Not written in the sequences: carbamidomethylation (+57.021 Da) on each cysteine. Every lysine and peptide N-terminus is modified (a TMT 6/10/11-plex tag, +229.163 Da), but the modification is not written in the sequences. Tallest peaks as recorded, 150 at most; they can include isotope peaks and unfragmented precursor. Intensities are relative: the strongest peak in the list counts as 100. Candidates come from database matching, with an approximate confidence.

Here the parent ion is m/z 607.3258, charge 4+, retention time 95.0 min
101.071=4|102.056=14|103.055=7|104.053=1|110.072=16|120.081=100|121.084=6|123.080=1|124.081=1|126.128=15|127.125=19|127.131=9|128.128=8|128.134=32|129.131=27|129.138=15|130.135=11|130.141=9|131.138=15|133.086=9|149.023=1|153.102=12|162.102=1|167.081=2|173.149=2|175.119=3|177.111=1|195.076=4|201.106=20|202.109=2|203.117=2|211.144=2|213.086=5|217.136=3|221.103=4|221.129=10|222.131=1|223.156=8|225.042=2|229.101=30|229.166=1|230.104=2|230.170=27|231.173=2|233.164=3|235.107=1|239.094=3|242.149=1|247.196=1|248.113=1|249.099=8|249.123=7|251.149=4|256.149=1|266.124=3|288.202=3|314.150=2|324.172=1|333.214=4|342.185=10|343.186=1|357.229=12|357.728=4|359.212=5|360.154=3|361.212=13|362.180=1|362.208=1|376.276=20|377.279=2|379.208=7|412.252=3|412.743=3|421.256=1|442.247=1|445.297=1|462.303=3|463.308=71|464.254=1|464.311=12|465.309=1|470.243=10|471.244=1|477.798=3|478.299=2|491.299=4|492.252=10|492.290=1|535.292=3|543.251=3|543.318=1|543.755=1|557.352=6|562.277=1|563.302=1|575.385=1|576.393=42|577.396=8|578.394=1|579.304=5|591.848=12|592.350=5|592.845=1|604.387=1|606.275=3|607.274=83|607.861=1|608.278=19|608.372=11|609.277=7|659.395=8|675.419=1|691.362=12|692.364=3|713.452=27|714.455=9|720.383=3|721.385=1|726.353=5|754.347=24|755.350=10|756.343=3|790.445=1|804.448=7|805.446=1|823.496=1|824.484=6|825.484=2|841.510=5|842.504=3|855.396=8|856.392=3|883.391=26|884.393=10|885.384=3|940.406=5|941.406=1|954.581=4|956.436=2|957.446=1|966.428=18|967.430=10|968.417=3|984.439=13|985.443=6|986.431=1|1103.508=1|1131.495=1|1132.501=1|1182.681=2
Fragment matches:
mz,ion
120.081,Imm-F
463.308,y2
576.393,y3
128.134,reporter ion
229.101,int(PM)
230.170,tag ion
713.452,y4
129.131,reporter ion
883.391,b5
754.347,b4
376.276,y1
201.106,int(PM-CO)
127.125,reporter ion
966.428,b6-H2O
110.072,Imm-H
131.138,reporter ion
126.128,reporter ion
129.138,reporter ion
102.056,Imm-E
361.212,b1
984.439,b6
357.229,y4^2
464.311,y2 M+1
591.848,y8^2
130.135,reporter ion
755.350,b4 M+1
492.252,b2
342.185,int(LPM)
967.430,b6-H2O M+1
884.393,b5 M+1
221.129,int(TF-CO)
470.243,int(PMLQ)
714.455,y4 M+1
130.141,reporter ion
127.131,reporter ion
128.128,reporter ion
855.396,a5
577.396,y3 M+1
223.156,int(HI-CO)
249.123,int(TF)
379.208,int(LQH)
824.484,y5-NH3
121.084,Imm-F M+1
985.443,b6 M+1
841.510,y5
726.353,a4
592.350,y8^2 M+1
251.149,int(HI)
101.071,Imm-Q
333.214,a1
357.728,y4^2 M+1
412.743,y5-NH3^2
477.798,y6^2
856.392,a5 M+1
266.124,int(QH)
720.383,int(PMLQHI)
412.252,y5-H2O^2
956.436,a6
377.279,y1 M+1
202.109,int(PM-CO) M+1
211.144,int(LP)
478.299,y6^2 M+1
231.173,tag ion M+1
1182.681,y8
825.484,y5-NH3 M+1
230.104,int(PM) M+1
578.394,y3 M+2
104.053,Imm-M
543.318,y7^2
242.149,int(LQ)
445.297,y2-H2O
471.244,int(PMLQ) M+1
492.290,int(LQHI)
823.496,y5-H2O
464.254,a2
362.208,int(TFL)
957.446,a6 M+1
343.186,int(LPM) M+1
222.131,int(TF-CO) M+1
721.385,int(PMLQHI) M+1
421.256,y5^2
Best hit: MMDFETFLPMLQHISK, 99%
Chemical formula: C105[13C]8H178N22[15N]2O28S3; Error: +5.2 ppm; Protein: Myosin light chain 3 (Myl3, P09542); Position in protein: 117-132; Taxon: Mus musculus

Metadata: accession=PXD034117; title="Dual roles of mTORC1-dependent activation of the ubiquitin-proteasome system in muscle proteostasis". Origin (species): Mus musculus. Recorded for this sample: material: skeletal muscle. Proteins were subjected to digestion with trypsin. The spectra were recorded on Q Exactive HF.